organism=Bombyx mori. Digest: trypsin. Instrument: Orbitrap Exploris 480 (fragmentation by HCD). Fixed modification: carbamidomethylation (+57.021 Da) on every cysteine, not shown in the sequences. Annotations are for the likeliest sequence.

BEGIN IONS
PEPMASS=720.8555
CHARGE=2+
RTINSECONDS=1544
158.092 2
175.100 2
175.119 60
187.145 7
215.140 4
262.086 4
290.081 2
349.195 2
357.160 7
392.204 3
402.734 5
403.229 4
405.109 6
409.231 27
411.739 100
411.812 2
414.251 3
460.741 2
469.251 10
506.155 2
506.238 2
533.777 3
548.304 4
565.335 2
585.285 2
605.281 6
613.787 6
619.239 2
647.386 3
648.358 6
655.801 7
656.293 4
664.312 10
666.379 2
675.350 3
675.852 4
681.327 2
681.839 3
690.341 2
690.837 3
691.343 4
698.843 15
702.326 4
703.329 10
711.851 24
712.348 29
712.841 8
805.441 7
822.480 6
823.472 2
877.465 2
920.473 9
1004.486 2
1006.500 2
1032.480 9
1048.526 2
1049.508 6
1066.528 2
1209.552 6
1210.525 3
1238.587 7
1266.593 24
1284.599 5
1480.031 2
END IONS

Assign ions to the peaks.
y1 = 175.119 | y3 = 409.231 | y4 = 565.335 | y7 = 822.480 | y7++ = 411.739 | y8++ = 469.251 | y9++ = 533.777 | y10++ = 613.787 | y11++ = 664.312 | b2 = 215.140 | b5 = 619.239 | b9 = 1032.480 | b11 = 1266.593 | y1-NH3 = 158.092 | y3-NH3 = 392.204 | y4-NH3 = 548.304 | y7-NH3 = 805.441 | y7-H2O++ = 402.734 | y7-NH3++ = 403.229 | y8-NH3 = 920.473 | y8-NH3++ = 460.741 | y9-H2O = 1048.526 | y9-NH3 = 1049.508 | y10-NH3 = 1209.552 | y10-NH3++ = 605.281 | y11-NH3++ = 655.801 | b3-H2O = 357.160 | a2 = 187.145 | a9 = 1004.486 | prec-H2O++ = 711.851 | prec-NH3++ = 712.348 | internal-TC = 262.086 | internal-CE = 290.081 | internal-CED = 405.109 | internal-TCED = 506.155

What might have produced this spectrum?
LTCEDGTVRPHR
Probability: 99%

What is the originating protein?
Hemocytin (P98092), residues 3052 to 3063.

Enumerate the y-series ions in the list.
y1, y3, y4, y7, y8, y9, y10 and y11.

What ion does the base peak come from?
The peak at m/z 411.739 is the ion y7++, which here means the last 7 residues (GTVRPHR), charge 2+.